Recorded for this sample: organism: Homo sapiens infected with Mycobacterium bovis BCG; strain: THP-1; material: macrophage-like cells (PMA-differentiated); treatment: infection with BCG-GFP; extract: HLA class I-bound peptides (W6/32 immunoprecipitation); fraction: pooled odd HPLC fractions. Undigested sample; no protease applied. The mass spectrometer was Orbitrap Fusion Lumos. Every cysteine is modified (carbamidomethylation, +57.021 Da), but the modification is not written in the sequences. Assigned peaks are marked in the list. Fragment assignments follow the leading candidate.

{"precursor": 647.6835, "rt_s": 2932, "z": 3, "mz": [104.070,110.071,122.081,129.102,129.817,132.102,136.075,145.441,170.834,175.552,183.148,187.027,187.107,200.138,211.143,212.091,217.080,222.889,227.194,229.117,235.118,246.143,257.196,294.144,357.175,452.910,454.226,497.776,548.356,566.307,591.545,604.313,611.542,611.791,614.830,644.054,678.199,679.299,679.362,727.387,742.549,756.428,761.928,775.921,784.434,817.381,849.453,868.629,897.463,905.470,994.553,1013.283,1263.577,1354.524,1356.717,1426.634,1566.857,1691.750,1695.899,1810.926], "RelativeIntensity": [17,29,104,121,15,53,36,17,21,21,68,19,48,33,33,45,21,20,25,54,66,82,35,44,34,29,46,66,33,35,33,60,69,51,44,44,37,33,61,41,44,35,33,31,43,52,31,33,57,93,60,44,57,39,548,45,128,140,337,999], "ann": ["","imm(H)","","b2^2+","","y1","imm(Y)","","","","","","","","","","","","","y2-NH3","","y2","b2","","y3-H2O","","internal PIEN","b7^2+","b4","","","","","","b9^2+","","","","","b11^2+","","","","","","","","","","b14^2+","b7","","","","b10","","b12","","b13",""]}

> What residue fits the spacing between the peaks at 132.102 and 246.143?
The distance between the peaks is 114.041, which fits the residue mass of asparagine (N), 114.043.

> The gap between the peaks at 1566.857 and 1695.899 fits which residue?
Observed difference: 129.042. Matching residue: glutamate (E). Residue mass: 129.043.

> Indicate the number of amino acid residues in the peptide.
Peptide length = 15 residues.

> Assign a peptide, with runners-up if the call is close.
KKKYPYWPHQPIENL
Confidence in the match: 0.99

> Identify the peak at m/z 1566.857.
It is b12 at m/z 1566.857: the first 12 residues (KKKYPYWPHQPI), charge 1+.

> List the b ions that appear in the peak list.
b2, b4, b7, b9, b10, b11, b12, b13 and b14.